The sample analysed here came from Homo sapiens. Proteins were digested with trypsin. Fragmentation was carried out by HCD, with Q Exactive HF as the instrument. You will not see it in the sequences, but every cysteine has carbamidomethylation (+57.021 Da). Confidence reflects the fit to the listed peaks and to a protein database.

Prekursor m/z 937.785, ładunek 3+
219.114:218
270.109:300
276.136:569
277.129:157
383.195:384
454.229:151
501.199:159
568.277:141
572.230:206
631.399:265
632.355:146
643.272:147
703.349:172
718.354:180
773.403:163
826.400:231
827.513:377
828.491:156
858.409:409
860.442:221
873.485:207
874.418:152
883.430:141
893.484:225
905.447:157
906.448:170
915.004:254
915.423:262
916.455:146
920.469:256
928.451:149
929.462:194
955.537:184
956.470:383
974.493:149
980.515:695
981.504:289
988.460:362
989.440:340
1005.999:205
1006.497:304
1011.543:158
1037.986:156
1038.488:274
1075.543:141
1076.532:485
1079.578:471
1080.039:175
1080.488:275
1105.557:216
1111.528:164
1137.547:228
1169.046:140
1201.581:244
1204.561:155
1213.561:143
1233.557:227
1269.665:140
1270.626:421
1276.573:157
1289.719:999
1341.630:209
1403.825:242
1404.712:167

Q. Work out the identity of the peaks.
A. 276.136 b3+, 1076.532 y10+, 1270.626 y12+, 858.409 y17++, 988.460 y19++, 1006.497 y20-CH4SO++ iso1, 1038.488 y20++ iso1, 826.400 y17-CH4SO++, 860.442 y8+, 219.114 b2+, 1341.630 y13+, 1005.999 y20-CH4SO++, 906.448 y18-NH3++, 1111.528 y21++, 773.403 y7+, 1037.986 y20++, 1204.561 y23++, 1213.561 y11+, 1169.046 y22++

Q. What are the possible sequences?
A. AFGAGADFVM(+15.99)LGGM(+15.99)LAGHSESGGELIER
Estimated probability: 0.99